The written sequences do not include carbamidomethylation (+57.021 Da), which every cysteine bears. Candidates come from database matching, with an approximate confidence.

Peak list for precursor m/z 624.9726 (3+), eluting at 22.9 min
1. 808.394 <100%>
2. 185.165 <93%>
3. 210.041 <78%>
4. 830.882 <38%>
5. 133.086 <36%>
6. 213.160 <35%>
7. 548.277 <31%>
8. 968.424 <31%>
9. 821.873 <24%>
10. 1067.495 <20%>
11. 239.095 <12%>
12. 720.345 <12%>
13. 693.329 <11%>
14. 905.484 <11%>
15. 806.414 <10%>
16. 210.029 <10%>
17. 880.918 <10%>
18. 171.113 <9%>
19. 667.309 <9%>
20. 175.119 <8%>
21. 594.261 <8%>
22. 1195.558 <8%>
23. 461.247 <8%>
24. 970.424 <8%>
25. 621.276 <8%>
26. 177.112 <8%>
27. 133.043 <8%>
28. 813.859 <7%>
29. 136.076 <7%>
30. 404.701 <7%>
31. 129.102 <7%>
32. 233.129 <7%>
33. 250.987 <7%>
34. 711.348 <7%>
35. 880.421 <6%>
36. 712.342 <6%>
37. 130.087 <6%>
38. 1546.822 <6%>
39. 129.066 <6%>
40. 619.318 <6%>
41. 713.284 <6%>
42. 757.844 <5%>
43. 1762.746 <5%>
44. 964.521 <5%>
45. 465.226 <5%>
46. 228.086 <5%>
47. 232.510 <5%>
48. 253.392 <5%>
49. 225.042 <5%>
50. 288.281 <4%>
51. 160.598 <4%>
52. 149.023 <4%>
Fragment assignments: 175.12 y1, 461.25 y4, 548.28 y5, 711.35 y6, 808.39 y7, 404.70 y7^2, 968.42 y8, 1067.50 y9, 1195.56 y10, 830.88 y14^2, 880.42 y15^2, 213.16 b2, 806.41 b7, 905.48 b8, 693.33 y6-H2O, 757.84 y13-NH3^2, 821.87 y14-H2O^2, 185.17 a2, 133.04 immonium C(cam), 136.08 immonium Y, 880.92 y15^2 iso1
Rank 1: LVEQAHQVCPYSNATR, probability 99%
Elemental formula: C79H125N25O26S | Mass error: +0.6 ppm | Backbone bonds with an ion: 10 of 15 | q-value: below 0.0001 | Source protein: Organic hydroperoxide resistance protein (ohr, Q0K4W6) | Protein positions: 115-130 | Protein's organism: Cupriavidus necator

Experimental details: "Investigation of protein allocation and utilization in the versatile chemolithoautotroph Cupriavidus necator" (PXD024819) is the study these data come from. Sampled organism(s): Cupriavidus necator H16. Peptides were generated by digestion with trypsin. MS/MS on Q Exactive HF, fragmentation by HCD.